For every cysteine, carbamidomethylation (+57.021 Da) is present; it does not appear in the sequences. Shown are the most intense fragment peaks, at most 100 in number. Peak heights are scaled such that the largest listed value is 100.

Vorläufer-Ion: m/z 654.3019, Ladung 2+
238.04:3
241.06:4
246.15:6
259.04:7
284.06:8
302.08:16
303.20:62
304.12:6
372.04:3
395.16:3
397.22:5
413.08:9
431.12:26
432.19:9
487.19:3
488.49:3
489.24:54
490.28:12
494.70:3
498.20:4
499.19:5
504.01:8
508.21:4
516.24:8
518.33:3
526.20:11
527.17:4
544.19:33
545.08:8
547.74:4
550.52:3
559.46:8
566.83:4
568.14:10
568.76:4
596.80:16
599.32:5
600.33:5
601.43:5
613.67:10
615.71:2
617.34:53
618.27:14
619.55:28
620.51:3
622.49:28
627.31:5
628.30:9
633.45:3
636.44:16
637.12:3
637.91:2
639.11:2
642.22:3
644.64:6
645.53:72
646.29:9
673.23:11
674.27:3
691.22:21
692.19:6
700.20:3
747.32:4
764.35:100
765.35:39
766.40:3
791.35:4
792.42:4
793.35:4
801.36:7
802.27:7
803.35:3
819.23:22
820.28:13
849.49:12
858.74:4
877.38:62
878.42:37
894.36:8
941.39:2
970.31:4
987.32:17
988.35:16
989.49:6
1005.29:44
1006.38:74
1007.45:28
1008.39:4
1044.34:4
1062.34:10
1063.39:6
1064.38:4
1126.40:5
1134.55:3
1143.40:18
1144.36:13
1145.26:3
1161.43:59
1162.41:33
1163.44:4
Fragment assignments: 764.35 [y6]; 1006.38 [y8]; 645.53 [prec-H2O++]; 303.20 [y3]; 877.38 [y7]; 1161.43 [b10]; 489.24 [y4]; 617.34 [y5]; 1005.29 [b8]; 765.35 [y6 M+1]; 878.42 [y7 M+1]; 1162.41 [b10 M+1]; 544.19 [b5]; 1007.45 [y8 M+1]; 431.12 [b4]; 819.23 [b7]; 691.22 [b6]; 1143.40 [b10-H2O]; 987.32 [b8-H2O]; 302.08 [b3]; 596.80 [y10++]; 618.27 [y5 M+1]; 1144.36 [b10-H2O M+1]; 820.28 [b7 M+1]; 490.28 [y4 M+1]; 673.23 [b6-H2O]; 526.20 [b5-H2O]; 1062.34 [b9]; 432.19 [b4 M+1]; 413.08 [b4-H2O]; 516.24 [a5]; 545.08 [b5 M+1]; 284.06 [b3-H2O]; 802.27 [b7-NH3]; 801.36 [b7-H2O]; 246.15 [y2]; 1063.39 [b9 M+1]; 692.19 [b6 M+1]; 600.33 [y5-NH3]; 599.32 [y5-H2O]; 747.32 [y6-NH3]; 1044.34 [b9-H2O]; 527.17 [b5-H2O M+1]; 674.27 [b6-H2O M+1]; 803.35 [b7-NH3 M+1]
Match: DGEELM(+15.99)QWGVK
Match probability: 0.99
Chemical formula: C56H86N14O20S
Monoisotopic mass: 1306.5864 Da
Precursor mass error: +2.2 ppm
Protein match: Carbon monoxide dehydrogenase (acsE, A0A0U3EME7)
Location: 55-65
Neutral mass: 1306.589 Da
Order taken from the database: G2-E3

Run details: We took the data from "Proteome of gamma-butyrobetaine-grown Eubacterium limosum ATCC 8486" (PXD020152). Species sampled: Eubacterium limosum. Sample details: strain: ATCC 8486; genome: CP019962.1; material: cells; treatment: gamma-butyrobetaine as growth substrate; dose: 50 mM; medium: defined anaerobic low salt medium. The peptides result from digestion with trypsin. Instrument of acquisition: Orbitrap Fusion. Expect fragment mass errors of up to 0.5 m/z.